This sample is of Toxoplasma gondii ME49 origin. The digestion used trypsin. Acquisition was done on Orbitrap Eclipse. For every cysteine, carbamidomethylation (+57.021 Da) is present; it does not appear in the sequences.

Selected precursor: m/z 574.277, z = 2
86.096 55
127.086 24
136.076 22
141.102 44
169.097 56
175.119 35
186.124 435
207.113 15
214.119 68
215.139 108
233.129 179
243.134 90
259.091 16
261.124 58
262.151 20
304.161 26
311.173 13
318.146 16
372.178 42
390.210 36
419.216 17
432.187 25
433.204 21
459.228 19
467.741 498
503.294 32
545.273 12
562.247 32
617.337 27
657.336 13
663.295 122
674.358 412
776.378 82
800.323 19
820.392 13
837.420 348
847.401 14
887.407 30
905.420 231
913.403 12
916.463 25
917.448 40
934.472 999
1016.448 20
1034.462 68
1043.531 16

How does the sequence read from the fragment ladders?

Taking the precursor at m/z 574.277 with its charge of 2+, we get a neutral mass of 1146.539 Da.

Starting from water plus a proton (19.018), the y series reads from the C-terminus:
y1 175.119: +156.101 = R
y2 304.161: +129.042 = E
y3 433.204: +129.043 = E
y4 562.247: +129.043 = E
y5 663.295: +101.048 = T
y6 776.378: +113.083 = L/I
y7 905.420: +129.042 = E
y8 1034.462: +129.042 = E
The last y ion falls 113.08 short of MH+, which corresponds to L/I

b series, read from the N-terminus, starting from a proton (1.007):
b2 243.134: +242.127 = tentatively E + L/I, or K + N, order unknown
b3 372.178: +129.044 = E

The peptide that matches is LEELTEEER, with a calculated mass of 1146.540 Da. Note that the steps do not separate L from I.

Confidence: 0.99
Assigned peaks: imm L/I = 86.096 | y1 = 175.119 | a2 = 215.139 | b2 = 243.134 | y2 = 304.161 | b3 = 372.178 | y3 = 433.204 | y4 = 562.247 | y5 = 663.295 | y6 = 776.378 | y7-H2O = 887.407 | y7 = 905.420 | y8-H2O = 1016.448 | y8 = 1034.462